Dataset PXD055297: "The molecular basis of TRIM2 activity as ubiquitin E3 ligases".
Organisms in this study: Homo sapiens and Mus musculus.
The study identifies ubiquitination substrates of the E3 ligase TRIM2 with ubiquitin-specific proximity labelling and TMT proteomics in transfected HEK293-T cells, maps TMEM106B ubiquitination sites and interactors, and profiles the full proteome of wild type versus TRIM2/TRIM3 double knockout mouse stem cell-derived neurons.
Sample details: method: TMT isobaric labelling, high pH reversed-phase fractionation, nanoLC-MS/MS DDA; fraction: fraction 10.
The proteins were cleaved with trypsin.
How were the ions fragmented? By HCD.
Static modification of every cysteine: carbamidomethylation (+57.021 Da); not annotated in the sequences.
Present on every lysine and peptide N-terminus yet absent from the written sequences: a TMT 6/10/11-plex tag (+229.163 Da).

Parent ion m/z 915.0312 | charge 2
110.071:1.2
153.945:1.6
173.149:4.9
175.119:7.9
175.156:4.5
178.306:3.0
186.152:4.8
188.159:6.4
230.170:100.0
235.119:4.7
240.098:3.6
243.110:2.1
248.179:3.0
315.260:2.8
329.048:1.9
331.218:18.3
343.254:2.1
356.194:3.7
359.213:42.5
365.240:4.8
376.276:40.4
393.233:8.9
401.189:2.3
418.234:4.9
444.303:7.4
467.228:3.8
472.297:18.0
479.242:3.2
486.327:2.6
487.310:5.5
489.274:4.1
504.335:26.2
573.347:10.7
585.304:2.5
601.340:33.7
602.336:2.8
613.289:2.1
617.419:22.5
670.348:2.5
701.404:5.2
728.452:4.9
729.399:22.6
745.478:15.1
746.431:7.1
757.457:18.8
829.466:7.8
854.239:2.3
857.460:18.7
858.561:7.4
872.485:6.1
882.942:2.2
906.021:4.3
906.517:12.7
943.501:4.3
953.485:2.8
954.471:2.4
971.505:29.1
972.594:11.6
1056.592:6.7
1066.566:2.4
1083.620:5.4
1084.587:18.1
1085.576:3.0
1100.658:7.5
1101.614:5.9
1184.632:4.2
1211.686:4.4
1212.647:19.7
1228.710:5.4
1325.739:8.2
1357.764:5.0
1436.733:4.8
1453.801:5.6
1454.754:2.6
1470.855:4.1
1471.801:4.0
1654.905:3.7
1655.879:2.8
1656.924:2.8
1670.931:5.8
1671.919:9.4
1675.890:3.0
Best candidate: ELEQQNLQLQK, very high, 99%
Monoisotopic mass: 1828.0460 Da
Error: +1.0 ppm
Cleavages seen: 10 of 10
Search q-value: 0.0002
Species: Mus musculus
Observed mass: 1828.048 Da
Stretches of unproven order: none
Peaks accounted for: 376.276: y1, 504.335: y2, 617.419: y3, 745.478: y4, 858.561: y5, 972.594: y6, 1100.658: y7, 1228.710: y8, 1357.764: y9, 1470.855: y10, 359.213: b1, 472.297: b2, 601.340: b3, 729.399: b4, 857.460: b5, 971.505: b6, 1084.587: b7, 1212.647: b8, 1325.739: b9, 1453.801: b10, 486.327: y2-H2O, 487.310: y2-NH3, 728.452: y4-NH3, 1211.686: y8-NH3, 953.485: b6-H2O, 954.471: b6-NH3, 1066.566: b7-H2O, 331.218: a1, 444.303: a2, 573.347: a3, 701.404: a4, 829.466: a5, 943.501: a6, 1056.592: a7, 906.021: precursor-H2O^2+, 906.517: precursor-NH3^2+, 243.110: int. QN, 356.194: int. QNL, 230.170: tag ion